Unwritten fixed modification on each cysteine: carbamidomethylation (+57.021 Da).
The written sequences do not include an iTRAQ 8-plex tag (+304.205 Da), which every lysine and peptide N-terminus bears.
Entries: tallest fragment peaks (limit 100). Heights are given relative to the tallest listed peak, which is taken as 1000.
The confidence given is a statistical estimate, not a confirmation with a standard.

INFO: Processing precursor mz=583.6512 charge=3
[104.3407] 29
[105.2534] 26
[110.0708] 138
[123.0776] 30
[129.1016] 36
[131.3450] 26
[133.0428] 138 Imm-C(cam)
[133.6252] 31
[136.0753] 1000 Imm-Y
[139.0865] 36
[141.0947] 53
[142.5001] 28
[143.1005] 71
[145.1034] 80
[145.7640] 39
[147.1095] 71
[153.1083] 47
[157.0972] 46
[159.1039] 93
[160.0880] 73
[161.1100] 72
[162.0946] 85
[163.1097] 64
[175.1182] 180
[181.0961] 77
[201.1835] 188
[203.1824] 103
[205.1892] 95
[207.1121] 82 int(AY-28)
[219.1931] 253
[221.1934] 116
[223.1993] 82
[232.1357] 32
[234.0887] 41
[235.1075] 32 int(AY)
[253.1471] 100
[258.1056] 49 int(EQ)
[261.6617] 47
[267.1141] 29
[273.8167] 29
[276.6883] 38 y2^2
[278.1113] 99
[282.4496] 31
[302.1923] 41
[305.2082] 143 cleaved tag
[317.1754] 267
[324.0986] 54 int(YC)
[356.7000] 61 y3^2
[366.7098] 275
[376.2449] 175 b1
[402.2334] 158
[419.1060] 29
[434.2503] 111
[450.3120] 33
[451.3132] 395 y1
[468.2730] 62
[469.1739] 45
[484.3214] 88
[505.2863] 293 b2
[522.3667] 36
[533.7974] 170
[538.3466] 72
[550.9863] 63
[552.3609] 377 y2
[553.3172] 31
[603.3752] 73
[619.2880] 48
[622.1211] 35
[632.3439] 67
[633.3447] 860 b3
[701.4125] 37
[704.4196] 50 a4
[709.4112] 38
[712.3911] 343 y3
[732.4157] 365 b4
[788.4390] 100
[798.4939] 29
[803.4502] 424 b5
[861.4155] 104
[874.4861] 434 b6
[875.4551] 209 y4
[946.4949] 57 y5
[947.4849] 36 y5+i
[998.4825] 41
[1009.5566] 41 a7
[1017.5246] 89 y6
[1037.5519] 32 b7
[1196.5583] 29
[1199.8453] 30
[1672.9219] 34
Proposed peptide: AEQVAAYCTK, probability 0.99
Monoisotopic mass: 1747.9388 Da; Mass error: -4.0 ppm; Intensity explained: 55%; Observed mass: 1747.932 Da

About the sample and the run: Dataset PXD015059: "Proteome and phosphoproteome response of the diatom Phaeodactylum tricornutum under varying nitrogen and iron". Organism(s): Phaeodactylum tricornutum. Sample details: material: cells; fraction: fraction 2. These spectra were measured on LTQ Orbitrap Velos.